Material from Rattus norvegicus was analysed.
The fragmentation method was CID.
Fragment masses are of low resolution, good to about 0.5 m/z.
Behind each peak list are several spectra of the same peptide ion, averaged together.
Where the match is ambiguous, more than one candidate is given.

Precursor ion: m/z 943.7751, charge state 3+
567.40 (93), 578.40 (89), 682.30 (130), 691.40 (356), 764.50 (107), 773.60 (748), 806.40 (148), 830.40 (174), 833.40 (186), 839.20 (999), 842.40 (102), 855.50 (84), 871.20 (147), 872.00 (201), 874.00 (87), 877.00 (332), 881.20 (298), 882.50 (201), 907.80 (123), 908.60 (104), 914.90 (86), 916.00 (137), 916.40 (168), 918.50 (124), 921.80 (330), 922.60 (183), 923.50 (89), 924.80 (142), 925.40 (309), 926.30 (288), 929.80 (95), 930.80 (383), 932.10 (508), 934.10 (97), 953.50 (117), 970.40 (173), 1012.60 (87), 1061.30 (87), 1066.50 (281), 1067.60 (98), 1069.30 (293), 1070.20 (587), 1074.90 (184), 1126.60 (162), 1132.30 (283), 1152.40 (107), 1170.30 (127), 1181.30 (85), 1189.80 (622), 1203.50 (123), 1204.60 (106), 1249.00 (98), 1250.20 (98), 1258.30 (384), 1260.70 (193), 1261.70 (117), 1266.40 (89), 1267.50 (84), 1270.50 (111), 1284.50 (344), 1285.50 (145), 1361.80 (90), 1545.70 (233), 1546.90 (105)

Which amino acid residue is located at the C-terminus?
Lysine (K)

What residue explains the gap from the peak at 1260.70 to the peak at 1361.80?
The two peaks differ by 101.10; this matches threonine (T), residue mass 101.05.

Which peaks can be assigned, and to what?
578.40: y6, 691.40: y7 +L, 806.40: y8 +D, 953.50: y9 +F, 1066.50: y10 +L, 1203.50: y11 +H, 1260.70: y12 +G, 1361.80: y13 +T, 1545.70: y15 +PS, 773.60: y15++, 830.40: y16++ +N, 881.20: y17++ +T, 930.80: y18++ +V, 1132.30: y21++ +DC(cam)Q, 1189.80: y22++ +D, 1258.30: y23++ +H, 839.20: y23+++, 877.00: y24+++ +I, 682.30: b6, 842.40: b7 +C(cam), 970.40: b8 +Q, 1069.30: b9 +V, 1284.50: b11 +TN, 882.50: b16++, 1012.60: b18++ +LF, 1070.20: b19++ +D, 1126.60: b20++ +L, 1270.50: b23++ +SSL, 764.50: y15-H2O++, 872.00: y17-H2O++, 1152.40: b10-H2O, 1170.30: b21++ or b10, 1067.60: y10 M+1, 1204.60: y11 M+1, 1261.70: y12 M+1, 1285.50: b11 M+1

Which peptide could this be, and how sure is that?
SNIHDDC(cam)QVTNPSTGHLFDLSSLSGK
Confidence: high
Next best: none found

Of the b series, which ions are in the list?
b6, b7, b8, b9, b11, b16, b18, b19, b20 and b23.

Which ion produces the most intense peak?
m/z 839.20, ion y23+++, the last 23 residues (HDDCQVTNPSTGHLFDLSSLSGK), charge 3+.

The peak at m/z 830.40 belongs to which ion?
It is y16++ at m/z 830.40: the last 16 residues (NPSTGHLFDLSSLSGK), charge 2+.

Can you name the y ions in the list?
y6, y7, y8, y9, y10, y11, y12, y13, y15, y16, y17, y18, y21, y22, y23 and y24.